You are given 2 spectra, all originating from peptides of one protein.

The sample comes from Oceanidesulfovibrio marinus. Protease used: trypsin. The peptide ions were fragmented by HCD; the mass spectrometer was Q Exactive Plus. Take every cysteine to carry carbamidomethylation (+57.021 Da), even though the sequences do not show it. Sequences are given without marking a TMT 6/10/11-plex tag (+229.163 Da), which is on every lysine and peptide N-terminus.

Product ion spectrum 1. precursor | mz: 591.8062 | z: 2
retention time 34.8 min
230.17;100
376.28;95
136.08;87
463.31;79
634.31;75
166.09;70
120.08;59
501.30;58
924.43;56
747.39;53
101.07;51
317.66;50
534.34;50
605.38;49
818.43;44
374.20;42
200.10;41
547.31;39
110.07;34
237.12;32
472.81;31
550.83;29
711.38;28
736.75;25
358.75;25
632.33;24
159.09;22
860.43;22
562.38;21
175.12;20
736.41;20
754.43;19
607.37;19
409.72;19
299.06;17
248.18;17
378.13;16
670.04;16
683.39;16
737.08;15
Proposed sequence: M[Oxidation]EQLAQAF, probability 0.99
Identified fragments: imm. Q 101.07 | imm. F 120.08 | y1 166.09 | whole tag 230.17 | y2 237.12 | b3 634.31 | b4-CH4SO 683.39 | b4 747.39 | b5-CH4SO 754.43 | b5 818.43

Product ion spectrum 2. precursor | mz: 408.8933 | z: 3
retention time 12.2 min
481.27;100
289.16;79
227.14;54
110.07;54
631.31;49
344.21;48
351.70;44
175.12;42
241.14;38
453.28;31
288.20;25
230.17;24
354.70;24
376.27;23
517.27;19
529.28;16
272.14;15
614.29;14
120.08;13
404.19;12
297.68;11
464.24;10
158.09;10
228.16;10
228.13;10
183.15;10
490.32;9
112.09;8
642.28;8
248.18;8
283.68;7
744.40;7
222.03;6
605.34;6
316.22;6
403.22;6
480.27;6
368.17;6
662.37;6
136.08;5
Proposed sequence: NHLNLN[Deamidated]NR, probability 0.99
Identified fragments: imm. H 110.07 | imm. R-NH3 112.09 | y1-NH3 158.09 | y1 175.12 | LN internal 228.13 | whole tag 230.17 | b2^2 241.14 | y2-NH3 272.14 | y2 289.16 | b3^2 297.68 | a1 316.22 | b1 344.21 | b4^2 354.70 | prec-NH3^3 403.22 | y3 404.19 | a2 453.28 | b2-NH3 464.24 | b2 481.27 | y4 517.27 | y5-NH3 614.29 | y5 631.31 | y6 744.40

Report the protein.
UDP-N-acetylmuramoyl-tripeptide--D-alanyl-D-alanine ligase (murF, A0ABX6NGI0).

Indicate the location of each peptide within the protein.
NHLNLNNR (139-146), MEQLAQAF (465-472).

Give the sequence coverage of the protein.
16 of 478 amino acid residues (3%).